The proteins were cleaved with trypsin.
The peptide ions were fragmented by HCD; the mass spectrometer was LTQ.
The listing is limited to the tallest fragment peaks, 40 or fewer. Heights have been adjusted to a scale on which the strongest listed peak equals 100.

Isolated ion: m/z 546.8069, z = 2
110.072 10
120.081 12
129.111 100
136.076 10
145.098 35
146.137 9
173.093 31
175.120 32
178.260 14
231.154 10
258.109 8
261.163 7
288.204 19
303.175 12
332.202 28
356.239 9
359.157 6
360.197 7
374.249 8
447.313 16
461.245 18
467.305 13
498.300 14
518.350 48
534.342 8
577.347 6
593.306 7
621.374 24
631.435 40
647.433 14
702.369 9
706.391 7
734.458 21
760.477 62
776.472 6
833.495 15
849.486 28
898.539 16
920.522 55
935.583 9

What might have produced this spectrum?
TAADLSFVIR, 99%

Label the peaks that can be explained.
175.120: y1, 288.204: y2, 534.342: y4, 621.374: y5, 734.458: y6, 849.486: y7, 920.522: y8, 173.093: b2, 359.157: b4, 145.098: a2, 258.109: internal AAD, 120.081: F immonium

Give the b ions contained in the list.
b2 and b4.

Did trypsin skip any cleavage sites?
None were missed.

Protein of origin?
Transcriptional regulator protein (RHE_CH01822, Q2K971), residues 26 to 35.